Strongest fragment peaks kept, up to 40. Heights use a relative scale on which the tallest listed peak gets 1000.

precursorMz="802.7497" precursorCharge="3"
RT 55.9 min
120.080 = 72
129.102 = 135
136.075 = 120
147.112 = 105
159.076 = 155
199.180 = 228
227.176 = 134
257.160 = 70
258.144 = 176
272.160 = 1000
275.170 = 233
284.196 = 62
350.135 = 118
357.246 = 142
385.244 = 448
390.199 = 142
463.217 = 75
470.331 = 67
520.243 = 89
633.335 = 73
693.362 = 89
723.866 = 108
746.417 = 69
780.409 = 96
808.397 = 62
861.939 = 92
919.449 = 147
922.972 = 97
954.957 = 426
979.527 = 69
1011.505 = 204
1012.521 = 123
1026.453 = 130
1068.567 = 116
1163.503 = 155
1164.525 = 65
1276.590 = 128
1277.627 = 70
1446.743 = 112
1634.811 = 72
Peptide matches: {"TGLLIADYLGILHAM[Oxidation]DGFVDQK": 0.99}
Theoretical neutral mass: 2405.2301 Da
Precursor error: -1.2 ppm
Backbone bonds with an ion: 16 of 21
From protein: Epidermal retinol dehydrogenase 2 (SDR16C5, Q8N3Y7)
Residues: 285-306
Protein's organism: Homo sapiens
Annotated peaks: 272.160 -> b3+, 385.244 -> b4+, 954.957 -> y17++, 275.170 -> y2+, 199.180 -> internal LL-CO, 1011.505 -> y18++, 258.144 -> y2-NH3+, 159.076 -> b2+, 1163.503 -> y10+, 919.449 -> y16++, 390.199 -> y3+, 129.102 -> y1-H2O+, 227.176 -> internal LL, 1026.453 -> y9+, 1276.590 -> y11+, 136.075 -> imm(Y), 350.135 -> internal ADY, 723.866 -> y13++, 147.112 -> y1+, 780.409 -> y14++, 861.939 -> y15++, 693.362 -> y6+, 463.217 -> internal IADY, 120.080 -> imm(F), 257.160 -> y2-H2O+, 808.397 -> y7+, 284.196 -> internal GLL

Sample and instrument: Biological source: Homo sapiens. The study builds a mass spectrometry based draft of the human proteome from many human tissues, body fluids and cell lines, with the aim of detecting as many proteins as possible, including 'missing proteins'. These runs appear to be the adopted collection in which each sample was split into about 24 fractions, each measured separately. The proteins underwent trypsin digestion. Fragmentation was carried out by HCD.